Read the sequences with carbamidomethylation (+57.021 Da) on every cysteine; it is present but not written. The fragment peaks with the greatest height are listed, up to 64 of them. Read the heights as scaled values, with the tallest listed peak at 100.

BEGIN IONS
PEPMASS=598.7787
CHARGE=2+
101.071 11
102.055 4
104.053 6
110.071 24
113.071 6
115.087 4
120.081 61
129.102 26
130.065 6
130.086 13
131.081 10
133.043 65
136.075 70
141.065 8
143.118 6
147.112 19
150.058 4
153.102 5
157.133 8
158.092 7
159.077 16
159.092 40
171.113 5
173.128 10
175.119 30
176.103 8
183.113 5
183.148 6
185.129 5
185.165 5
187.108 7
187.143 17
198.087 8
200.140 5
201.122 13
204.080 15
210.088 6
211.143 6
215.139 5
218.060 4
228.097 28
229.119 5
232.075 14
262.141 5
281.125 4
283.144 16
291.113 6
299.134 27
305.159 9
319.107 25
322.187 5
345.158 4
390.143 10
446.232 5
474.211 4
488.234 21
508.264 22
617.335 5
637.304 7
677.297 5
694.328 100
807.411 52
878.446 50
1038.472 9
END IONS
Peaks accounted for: 175.12 -> y1, 322.19 -> y2, 508.26 -> y3, 637.30 -> y4, 694.33 -> y5, 807.41 -> y6, 878.45 -> y7, 1038.47 -> y8, 159.08 -> b2, 319.11 -> b3, 390.14 -> b4, 158.09 -> y1-NH3, 305.16 -> y2-NH3, 677.30 -> y5-NH3, 141.07 -> b2-H2O, 131.08 -> a2, 291.11 -> a3, 143.12 -> internal IG-CO, 157.13 -> internal AI-CO, 171.11 -> internal IG, 185.13 -> internal AI, 204.08 -> internal CA-CO, 218.06 -> internal GC, 232.08 -> internal CA, 345.16 -> internal CAI, 102.06 -> immonium E, 120.08 -> immonium F, 133.04 -> immonium C(cam), 159.09 -> immonium W
Top candidate: TGCAIGEWFR [firm, 99%]
Elemental formula: C53H77N15O15S | Mass error: -1.3 ppm | Backbone bonds with an ion: 8 of 9 | Source protein: ATP synthase subunit alpha (DASC09_000490, A0AAV5QDC8) | Peptide ends: one end was not made by the enzyme | Residues whose order the peaks leave open: T1-G2

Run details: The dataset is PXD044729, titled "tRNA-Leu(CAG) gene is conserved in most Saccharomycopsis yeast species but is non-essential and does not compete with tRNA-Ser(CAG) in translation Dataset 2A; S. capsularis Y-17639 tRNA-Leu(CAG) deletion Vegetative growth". Species: Saccharomycopsis capsularis. Conditions of this sample: strain: NRRL Y-17639; genotype: tRNA-Leu(CAG) deletion; material: cells; medium: YPD agar; time: 3 days vegetative growth. Proteins were cut into peptides with trypsin. The data come from Q Exactive. These are deconvoluted peaks, so an ion of higher charge, the precursor included, can appear at its 1+ m/z.